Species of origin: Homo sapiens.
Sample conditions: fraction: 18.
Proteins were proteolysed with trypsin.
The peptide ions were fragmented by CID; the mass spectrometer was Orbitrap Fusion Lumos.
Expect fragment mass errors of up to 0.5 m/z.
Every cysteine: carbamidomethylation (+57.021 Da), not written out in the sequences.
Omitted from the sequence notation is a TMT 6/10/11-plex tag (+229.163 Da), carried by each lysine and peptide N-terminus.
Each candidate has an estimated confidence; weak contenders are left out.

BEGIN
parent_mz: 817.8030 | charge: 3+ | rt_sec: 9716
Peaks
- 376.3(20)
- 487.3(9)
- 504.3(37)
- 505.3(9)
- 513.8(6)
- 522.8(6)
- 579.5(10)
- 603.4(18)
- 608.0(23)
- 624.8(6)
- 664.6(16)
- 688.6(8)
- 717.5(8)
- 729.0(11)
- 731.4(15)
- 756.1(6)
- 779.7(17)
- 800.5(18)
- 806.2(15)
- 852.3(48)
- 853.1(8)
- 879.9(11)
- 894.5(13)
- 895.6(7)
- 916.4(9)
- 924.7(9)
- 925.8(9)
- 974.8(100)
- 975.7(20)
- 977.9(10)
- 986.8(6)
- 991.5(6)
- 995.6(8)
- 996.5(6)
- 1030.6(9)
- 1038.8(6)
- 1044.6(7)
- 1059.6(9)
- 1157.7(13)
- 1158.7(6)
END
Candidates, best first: {"LQEMLSLLGLETYQVQK": "confident"}
Modifications: only the fixed ones
Elemental formula: C105[13C]8H189N23[15N]2O32S
Source protein: Up-regulator of cell proliferation (URGCP, Q8TCY9)
Position in protein: 73-89
Observed mass: 2450.387 Da
Order not shown by the fragments: L1-L7, Y13-Q14
Ions assigned: 376.3 [y1], 487.3 [y2-NH3], 504.3 [y2], 505.3 [y2 13C], 522.8 [b7²⁺], 579.5 [b8²⁺], 603.4 [y3], 608.0 [b9²⁺], 664.6 [b10²⁺], 729.0 [b11²⁺], 731.4 [y4 or b4], 779.7 [b12²⁺], 852.3 [b13-H2O²⁺ or y13-H2O²⁺], 894.5 [y5], 895.6 [y5 13C], 974.8 [b15²⁺], 995.6 [y6], 996.5 [y6 13C], 1038.8 [b16²⁺], 1044.6 [b7], 1157.7 [b8], 1158.7 [b8 13C]